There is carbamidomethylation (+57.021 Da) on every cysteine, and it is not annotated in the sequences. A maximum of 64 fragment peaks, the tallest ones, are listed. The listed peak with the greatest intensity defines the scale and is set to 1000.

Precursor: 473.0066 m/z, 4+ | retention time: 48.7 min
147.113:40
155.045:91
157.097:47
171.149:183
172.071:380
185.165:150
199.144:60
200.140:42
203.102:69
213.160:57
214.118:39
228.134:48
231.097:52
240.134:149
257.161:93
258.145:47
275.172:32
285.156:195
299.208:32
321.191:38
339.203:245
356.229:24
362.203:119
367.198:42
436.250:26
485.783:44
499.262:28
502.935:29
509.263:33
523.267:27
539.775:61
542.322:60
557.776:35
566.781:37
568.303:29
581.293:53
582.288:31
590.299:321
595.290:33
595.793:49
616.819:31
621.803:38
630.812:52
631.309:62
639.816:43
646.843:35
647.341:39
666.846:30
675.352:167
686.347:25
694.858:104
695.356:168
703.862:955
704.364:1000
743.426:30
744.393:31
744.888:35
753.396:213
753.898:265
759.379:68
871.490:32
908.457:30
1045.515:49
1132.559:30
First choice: GNLVVGGITYRPYHSQK
Conf.: confident, 99%
Elemental formula: C85H133N25O24
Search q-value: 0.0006
Annotated peaks: {"y1": 147.113, "b2-NH3": 155.045, "int(VG)": 157.097, "int(VV-CO)": 171.149, "b2": 172.071, "int(LV-CO)": 185.165, "int(VV)": 199.144, "int(NL-CO)": 200.140, "int(LV)": 213.160, "int(VGG)": 214.118, "int(NL)": 228.134, "a3": 257.161, "y2-NH3": 258.145, "y2": 275.172, "b3": 285.156, "y3": 362.203, "b4-NH3": 367.198, "y4": 499.262, "y8(2+)": 539.775, "y9-H2O(2+)": 581.293, "y9(2+)": 590.299, "y10(2+)": 646.843, "y10(2+)+i": 647.341, "y11(2+)": 675.352, "y12-H2O(2+)": 694.858, "y12-NH3(2+)": 695.356, "y12(2+)": 703.862, "y12(2+)+i": 704.364, "y13-H2O(2+)": 744.393, "y13-NH3(2+)": 744.888, "y13(2+)": 753.396, "y13(2+)+i": 753.898, "y6": 759.379}

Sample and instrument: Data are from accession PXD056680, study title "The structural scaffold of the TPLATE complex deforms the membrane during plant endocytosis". Organism(s): Arabidopsis thaliana. Digestion enzyme: trypsin.